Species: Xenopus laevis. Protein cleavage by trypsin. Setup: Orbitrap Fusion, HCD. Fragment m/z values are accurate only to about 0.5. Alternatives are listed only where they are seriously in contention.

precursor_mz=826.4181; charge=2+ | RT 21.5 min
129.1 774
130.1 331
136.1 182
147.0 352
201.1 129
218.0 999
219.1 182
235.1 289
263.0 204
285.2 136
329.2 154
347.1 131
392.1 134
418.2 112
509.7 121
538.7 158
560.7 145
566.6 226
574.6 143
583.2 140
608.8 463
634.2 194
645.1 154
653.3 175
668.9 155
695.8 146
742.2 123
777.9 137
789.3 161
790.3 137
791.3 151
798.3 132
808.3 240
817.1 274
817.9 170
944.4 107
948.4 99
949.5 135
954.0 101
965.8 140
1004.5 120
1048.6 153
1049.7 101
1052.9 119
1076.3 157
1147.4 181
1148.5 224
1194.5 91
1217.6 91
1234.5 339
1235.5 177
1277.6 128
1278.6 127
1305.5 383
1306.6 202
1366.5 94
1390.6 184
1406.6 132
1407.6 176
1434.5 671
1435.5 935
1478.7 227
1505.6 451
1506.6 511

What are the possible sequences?
VYEELRASGAASAEAK (confidence 0.99)

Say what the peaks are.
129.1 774 ?
130.1 331 ?
136.1 182 imm Y
147.0 352 y1
201.1 129 ?
218.0 999 y2
219.1 182 ?
235.1 289 a2
263.0 204 b2
285.2 136 ?
329.2 154 ?
347.1 131 y3
392.1 134 b3
418.2 112 y4
509.7 121 y11^2
538.7 158 b10^2
560.7 145 ?
566.6 226 ?
574.6 143 ?
583.2 140 ?
608.8 463 ?
634.2 194 b5
645.1 154 ?
653.3 175 b13^2
668.9 155 ?
695.8 146 ?
742.2 123 ?
777.9 137 ?
789.3 161 ?
790.3 137 b6
791.3 151 y9
798.3 132 ?
808.3 240 ?
817.1 274 ?
817.9 170 ?
944.4 107 ?
948.4 99 b8
949.5 135 ?
954.0 101 ?
965.8 140 ?
1004.5 120 ?
1048.6 153 ?
1049.7 101 ?
1052.9 119 ?
1076.3 157 b10
1147.4 181 b11
1148.5 224 ?
1194.5 91 ?
1217.6 91 ?
1234.5 339 b12
1235.5 177 b12 M+1
1277.6 128 ?
1278.6 127 ?
1305.5 383 b13
1306.6 202 b13 M+1
1366.5 94 ?
1390.6 184 ?
1406.6 132 a14
1407.6 176 ?
1434.5 671 b14
1435.5 935 ?
1478.7 227 ?
1505.6 451 b15
1506.6 511 b15 M+1

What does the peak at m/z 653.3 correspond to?
The ion b13^2 gives the peak at m/z 653.3; it corresponds to the first 13 residues (VYEELRASGAASA), charge 2+.

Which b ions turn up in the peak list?
b2, b3, b5, b6, b8, b10, b11, b12, b13, b14 and b15.

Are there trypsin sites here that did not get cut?
Cleavage was missed after R6, for a total of 1.

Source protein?
ATP-binding cassette sub-family F member 1 (abcf1.L, Q66J73), residues 456 to 471; it is shared, with other genes numbering 1.